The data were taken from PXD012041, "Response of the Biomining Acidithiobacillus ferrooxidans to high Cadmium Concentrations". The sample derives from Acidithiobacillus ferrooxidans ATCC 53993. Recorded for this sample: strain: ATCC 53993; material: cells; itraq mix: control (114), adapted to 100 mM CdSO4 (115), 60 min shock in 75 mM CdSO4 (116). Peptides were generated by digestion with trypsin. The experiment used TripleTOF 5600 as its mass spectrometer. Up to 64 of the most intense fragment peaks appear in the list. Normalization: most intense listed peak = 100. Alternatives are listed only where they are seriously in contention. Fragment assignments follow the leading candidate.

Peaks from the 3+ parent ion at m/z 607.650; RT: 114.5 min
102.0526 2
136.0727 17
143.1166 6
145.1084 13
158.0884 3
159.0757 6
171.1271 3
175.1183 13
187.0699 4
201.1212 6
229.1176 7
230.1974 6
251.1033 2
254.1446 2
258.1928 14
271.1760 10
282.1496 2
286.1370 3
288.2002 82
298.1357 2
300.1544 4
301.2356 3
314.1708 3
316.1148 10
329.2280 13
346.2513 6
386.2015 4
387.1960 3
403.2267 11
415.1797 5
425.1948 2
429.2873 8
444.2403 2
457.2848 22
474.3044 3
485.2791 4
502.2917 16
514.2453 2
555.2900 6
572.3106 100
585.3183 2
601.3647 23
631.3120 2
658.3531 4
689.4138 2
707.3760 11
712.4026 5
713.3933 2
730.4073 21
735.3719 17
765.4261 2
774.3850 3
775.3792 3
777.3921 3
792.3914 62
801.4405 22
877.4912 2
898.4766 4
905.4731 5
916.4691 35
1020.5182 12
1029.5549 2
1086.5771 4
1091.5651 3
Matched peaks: 572.3106 -> b4, 288.2002 -> y2, 792.3914 -> b6, 916.4691 -> y8, 601.3647 -> y5, 457.2848 -> b3, 801.4405 -> y7, 730.4073 -> y6, 735.3719 -> b5, 136.0727 -> Y immonium, 502.2917 -> y4, 258.1928 -> b1, 329.2280 -> b2, 145.1084 -> intact tag, 175.1183 -> y1, 1020.5182 -> b8, 707.3760 -> a5, 403.2267 -> y3, 271.1760 -> y2-17, 429.2873 -> a3, 229.1176 -> int. ID, 230.1974 -> a1, 555.2900 -> b4-17, 159.0757 -> int. DA-28, 201.1212 -> int. ID-28, 712.4026 -> y6-18, 905.4731 -> b7, 415.1797 -> int. DAEV, 485.2791 -> y4-17, 898.4766 -> y8-18, 1086.5771 -> y10, 187.0699 -> int. DA, 300.1544 -> int. IDA, 386.2015 -> y3-17, 775.3792 -> b6-17, 301.2356 -> a2, 314.1708 -> int. VVD, 286.1370 -> int. GID, 1091.5651 -> b9, 158.0884 -> y1-17, 774.3850 -> b6-18, 1029.5549 -> y9, 713.3933 -> y6-17
Best hit: [+144.1021]-LAQDYGIDAEVVDLR (0.99)
Formula: C77[13C]3H129N20[15N]O27; Theoretical neutral mass: 1819.9438 Da; Matched intensity: 90%; Cleavages seen: 14 of 14; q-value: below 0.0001; Order not shown by the fragments: none